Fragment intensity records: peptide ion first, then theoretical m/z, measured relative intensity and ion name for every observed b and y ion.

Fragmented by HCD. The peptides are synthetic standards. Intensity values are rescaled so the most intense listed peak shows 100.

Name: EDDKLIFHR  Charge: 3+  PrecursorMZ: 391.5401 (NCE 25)
459.246[100] (y3)
312.178[42] (y2)
230.127[20] (y3++)
175.119[18] (y1)
572.330[16] (y4)
464.772[10] (y7++)
522.285[9] (y8++)
685.414[7] (y5)
156.593[6] (y2++)
286.669[6] (y4++)
601.283[6] (b5)
407.258[5] (y6++)
343.211[4] (y5++)
488.199[2] (b4)
499.751[2] (b8++)
714.367[2] (b6)

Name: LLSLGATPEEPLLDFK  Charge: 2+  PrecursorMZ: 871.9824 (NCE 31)
1087.567[100] (y9)
732.429[36] (y6)
1316.673[33] (y12)
1188.615[30] (y10)
314.207[26] (b3)
227.175[24] (b2)
294.181[13] (y2)
1259.652[12] (y11)
409.208[9] (y3)
544.287[9] (y9++)
861.472[8] (y7)
1516.789[7] (y14)
522.292[6] (y4)
656.398[5] (b7)
1429.757[5] (y13)
147.113[4] (y1)
594.811[4] (y10++)
990.514[4] (y8)
555.350[3] (b6)
484.313[2] (b5)
715.382[2] (y13++)

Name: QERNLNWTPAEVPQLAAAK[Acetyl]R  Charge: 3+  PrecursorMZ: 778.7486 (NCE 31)
896.531[100] (y8)
1042.506[31] (b8)
1292.732[21] (y12)
448.769[18] (y8++)
671.420[18] (y6)
558.336[17] (y5)
1339.639[15] (b11)
755.379[12] (b6)
941.459[9] (b7)
1438.707[9] (b12)
487.299[8] (y4)
799.478[7] (y7)
995.600[7] (y9)
1124.642[5] (y10)
521.757[4] (b8++)
175.119[3] (y1)
416.262[3] (y3)
471.233[3] (b7++)
570.283[3] (b9++)
641.337[3] (b5)
1195.679[3] (y11)
1210.596[2] (b10)
345.224[1] (y2)
378.193[1] (b6++)
605.802[1] (b10++)

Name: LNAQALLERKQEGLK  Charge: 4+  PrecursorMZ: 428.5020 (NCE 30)
550.825[100] (y9++)
642.885[74] (y11++)
494.283[39] (y8++)
607.367[38] (y10++)
706.915[22] (y12++)
147.113[19] (y1)
228.134[18] (b2)
498.267[12] (b5)
299.171[10] (b3)
427.230[7] (b4)
429.761[6] (y7++)
742.433[6] (y13++)
495.291[5] (y13+++)
367.552[3] (y9+++)
405.247[3] (y10+++)
260.197[2] (y2)
317.218[2] (y3)
533.306[2] (y14+++)
611.351[2] (b6)
799.455[1] (y14++)
858.516[1] (y7)
987.558[1] (y8)

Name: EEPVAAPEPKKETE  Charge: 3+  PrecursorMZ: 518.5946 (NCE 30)
648.346[100] (y12++)
550.285[98] (y10++)
479.248[52] (y8++)
599.819[39] (y11++)
514.767[36] (y9++)
366.200[32] (y6++)
259.092[25] (b2)
731.393[25] (y6)
957.489[25] (y8)
1099.563[9] (y10)
148.060[5] (y1)
249.108[5] (y2)
506.246[5] (y4)
1028.526[5] (y9)
860.436[2] (y7)

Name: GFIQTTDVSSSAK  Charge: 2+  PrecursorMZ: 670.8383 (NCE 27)
895.437[100] (y9)
1023.495[61] (y10)
794.389[42] (y8)
205.097[33] (b2)
318.181[28] (b3)
479.246[19] (y5)
568.793[19] (y11++)
512.251[16] (y10++)
693.341[16] (y7)
578.314[10] (y6)
1136.579[10] (y11)
392.214[7] (y4)
446.240[6] (b4)
547.287[6] (b5)
305.182[4] (y3)
147.113[3] (y1)
218.150[2] (y2)
397.698[1] (y8++)
648.335[1] (b6)
862.430[1] (b8)

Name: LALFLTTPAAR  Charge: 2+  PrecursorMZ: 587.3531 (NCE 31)
616.341[100] (y6)
729.425[79] (y7)
185.128[61] (b2)
298.213[58] (b3)
876.494[58] (y8)
414.246[30] (y4)
515.294[26] (y5)
445.281[17] (b4)
989.578[14] (y9)
1060.615[5] (y10)
175.119[4] (y1)

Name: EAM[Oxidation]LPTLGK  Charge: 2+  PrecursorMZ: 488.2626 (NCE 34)
515.319[100] (y5)
204.134[27] (y2)
628.403[26] (y6)
317.218[23] (y3)
418.266[13] (y4)
147.113[10] (y1)
348.122[9] (b3)
775.438[6] (y7)
201.087[4] (b2)
258.163[2] (y5++)
388.223[1] (y7++)
846.475[1] (y8)

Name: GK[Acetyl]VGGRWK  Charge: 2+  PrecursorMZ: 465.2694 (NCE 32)
702.405[100] (y6)
603.336[83] (y5)
228.134[73] (b2)
436.759[9] (y7++)
147.113[7] (y1)
327.203[6] (b3)
351.706[6] (y6++)
546.315[6] (y4)
597.347[3] (b6)
333.192[2] (y2)
783.426[2] (b7)

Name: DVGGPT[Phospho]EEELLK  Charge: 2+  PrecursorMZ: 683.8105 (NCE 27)
576.763[100] (y10++)
1152.518[40] (y10)
519.741[38] (y8++)
548.252[31] (y9++)
215.103[21] (b2)
147.113[17] (y1)
631.366[17] (y5)
260.197[11] (y2)
760.409[11] (y6)
1095.497[11] (y9)
1038.475[10] (y8)
329.146[8] (b4)
626.297[8] (y11++)
272.124[7] (b3)
373.281[6] (y3)
502.324[5] (y4)
994.340[2] (b9)
1107.424[2] (b10)

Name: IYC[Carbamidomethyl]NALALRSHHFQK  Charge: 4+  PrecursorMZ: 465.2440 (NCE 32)
711.392[100] (y12++)
562.310[79] (y9++)
654.370[65] (y11++)
791.407[56] (y13++)
618.852[49] (y10++)
422.240[29] (y3)
792.399[24] (b13++)
147.113[23] (y1)
275.171[22] (y2)
783.390[22] (y6)
559.299[21] (y4)
526.791[17] (y8++)
277.155[16] (b2)
527.940[14] (y13+++)
582.295[8] (y14+++)
280.153[7] (y4++)
581.805[7] (b10++)
528.602[6] (b13+++)
470.249[4] (y7++)
1123.612[4] (y9)
479.579[3] (b12+++)
551.228[3] (b4)
622.265[3] (b5)
696.358[3] (y5)
1052.575[3] (y8)
571.288[2] (b14+++)

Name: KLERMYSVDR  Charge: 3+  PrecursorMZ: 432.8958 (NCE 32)
584.793[100] (y9++)
528.251[28] (y8++)
175.119[19] (y1)
463.729[8] (y7++)
476.246[8] (y4)
639.310[5] (y5)
770.350[5] (y6)
389.214[3] (y3)
290.146[2] (y2)